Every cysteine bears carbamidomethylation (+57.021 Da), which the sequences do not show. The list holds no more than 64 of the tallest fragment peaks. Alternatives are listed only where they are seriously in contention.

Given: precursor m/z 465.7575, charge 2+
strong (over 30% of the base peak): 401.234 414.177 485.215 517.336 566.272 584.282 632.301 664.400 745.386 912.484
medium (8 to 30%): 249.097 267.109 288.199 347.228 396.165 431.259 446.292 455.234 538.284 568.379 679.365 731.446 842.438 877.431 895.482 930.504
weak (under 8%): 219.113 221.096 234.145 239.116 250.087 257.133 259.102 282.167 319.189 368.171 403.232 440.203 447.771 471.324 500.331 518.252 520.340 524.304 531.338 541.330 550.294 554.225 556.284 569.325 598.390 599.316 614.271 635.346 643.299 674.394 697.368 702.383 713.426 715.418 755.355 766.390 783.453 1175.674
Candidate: EHFAVLSK
Confidence in the match: 99%
Calculated mass: 929.4971 Da; Mass error: +3.6 ppm; Intensity explained: 56%; Taxon: Flavobacterium johnsoniae; Neutral mass: 929.500 Da; Order not shown by the fragments: S7-K8
Peak annotations:
mz,ion
664.400,y(6)
584.282,b(5)
401.234,y(7)²⁺
517.336,y(5)
414.177,b(3)
566.272,b(5)-H2O
485.215,b(4)
446.292,y(4)
347.228,y(3)
249.097,b(2)-H2O
267.109,b(2)
396.165,b(3)-H2O
930.504,prec
679.365,b(6)-H2O
697.368,b(6)
556.284,a(5)
234.145,y(2)
219.113,internal FA
783.453,y(7)-H2O
239.116,a(2)
766.390,b(7)-H2O
Likely co-fragmented peptide: SPLNDDLR [z=2] - y(3) 403.232, y(5) 632.301, y(6) 745.386, b(7) 755.355, y(7) 842.438

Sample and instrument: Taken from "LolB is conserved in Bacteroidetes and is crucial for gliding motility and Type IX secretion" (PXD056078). Sample: Flavobacterium johnsoniae. The proteins underwent trypsin digestion. The experiment used timsTOF Pro as its mass spectrometer.